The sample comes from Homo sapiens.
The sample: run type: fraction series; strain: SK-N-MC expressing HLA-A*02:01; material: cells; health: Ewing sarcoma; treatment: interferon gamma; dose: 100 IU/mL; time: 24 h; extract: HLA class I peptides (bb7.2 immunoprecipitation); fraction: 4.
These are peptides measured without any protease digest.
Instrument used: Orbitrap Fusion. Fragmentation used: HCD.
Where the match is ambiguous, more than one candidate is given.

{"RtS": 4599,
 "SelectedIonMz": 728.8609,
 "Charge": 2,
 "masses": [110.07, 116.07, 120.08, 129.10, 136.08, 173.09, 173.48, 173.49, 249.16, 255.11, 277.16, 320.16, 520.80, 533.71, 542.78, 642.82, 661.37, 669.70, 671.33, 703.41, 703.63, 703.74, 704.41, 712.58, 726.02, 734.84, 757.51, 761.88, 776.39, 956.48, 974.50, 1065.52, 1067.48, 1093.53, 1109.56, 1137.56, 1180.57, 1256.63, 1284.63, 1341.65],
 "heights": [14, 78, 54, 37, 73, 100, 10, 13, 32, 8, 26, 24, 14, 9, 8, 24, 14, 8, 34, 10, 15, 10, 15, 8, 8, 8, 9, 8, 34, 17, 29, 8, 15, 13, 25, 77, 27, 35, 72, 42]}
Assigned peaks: 116.07 is y1, 173.09 is y2, 320.16 is y3, 1067.48 is y9, 1180.57 is y10, 277.16 is b2, 661.37 is b5, 776.39 is b6, 974.50 is b8, 1137.56 is b9, 1284.63 is b10, 642.82 is b10++, 1341.65 is b11, 671.33 is b11++, 956.48 is b8-H2O, 249.16 is a2, 1109.56 is a9, 1256.63 is a10, 120.08 is immonium F, 136.08 is immonium Y
Sequence: YLIDRDPTYFGP
Estimated probability: 0.99
Matched intensity: 78%